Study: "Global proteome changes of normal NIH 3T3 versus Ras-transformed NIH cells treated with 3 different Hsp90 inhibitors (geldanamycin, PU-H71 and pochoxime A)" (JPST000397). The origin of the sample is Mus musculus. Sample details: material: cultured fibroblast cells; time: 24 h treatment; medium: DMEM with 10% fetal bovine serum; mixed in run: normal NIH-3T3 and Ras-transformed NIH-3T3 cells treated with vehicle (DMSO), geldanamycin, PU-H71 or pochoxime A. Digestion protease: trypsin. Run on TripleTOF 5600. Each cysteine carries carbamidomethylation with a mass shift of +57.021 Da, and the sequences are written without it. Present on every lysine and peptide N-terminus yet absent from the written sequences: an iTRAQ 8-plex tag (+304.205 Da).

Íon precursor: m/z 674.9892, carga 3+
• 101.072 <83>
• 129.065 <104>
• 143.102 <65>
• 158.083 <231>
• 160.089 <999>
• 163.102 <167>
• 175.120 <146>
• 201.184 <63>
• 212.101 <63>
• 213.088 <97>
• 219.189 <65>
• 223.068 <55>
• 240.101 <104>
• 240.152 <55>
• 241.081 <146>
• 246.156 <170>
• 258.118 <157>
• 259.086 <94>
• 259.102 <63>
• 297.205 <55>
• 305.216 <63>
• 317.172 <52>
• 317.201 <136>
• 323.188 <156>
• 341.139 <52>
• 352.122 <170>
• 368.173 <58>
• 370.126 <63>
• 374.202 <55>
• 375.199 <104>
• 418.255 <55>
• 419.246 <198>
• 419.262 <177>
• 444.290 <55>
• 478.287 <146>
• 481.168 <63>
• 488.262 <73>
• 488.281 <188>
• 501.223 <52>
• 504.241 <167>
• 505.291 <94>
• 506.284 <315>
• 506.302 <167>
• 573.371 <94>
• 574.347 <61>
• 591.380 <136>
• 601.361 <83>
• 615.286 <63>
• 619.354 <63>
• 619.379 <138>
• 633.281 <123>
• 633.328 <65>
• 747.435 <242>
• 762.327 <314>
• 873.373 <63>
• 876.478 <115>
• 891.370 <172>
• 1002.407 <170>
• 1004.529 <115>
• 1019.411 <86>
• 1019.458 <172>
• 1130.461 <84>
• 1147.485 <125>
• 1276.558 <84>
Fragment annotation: 101.072 -> Imm-Q, 175.120 -> y1, 246.156 -> y2, 375.199 -> y3, 419.262 -> b1, 478.287 -> a2, 488.281 -> b2-H2O, 504.241 -> y4, 506.284 -> b2, 591.380 -> a3, 601.361 -> b3-H2O, 619.379 -> b3, 633.281 -> y5, 747.435 -> b4, 762.327 -> y6, 873.373 -> y7-H2O, 876.478 -> b5, 891.370 -> y7, 1002.407 -> y8-NH3, 1004.529 -> b6, 1019.411 -> y8, 1130.461 -> y9-NH3, 1147.485 -> y9
Possible peptides:
#1 NSLQEQQEEEEEAR (0.99)
Modified residues: only the fixed ones
Calculated monoisotopic mass: 2021.9445 Da
Error: +0.6 ppm
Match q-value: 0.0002
Species: Mus musculus
Observed mass: 2021.946 Da
Order not shown by the fragments: none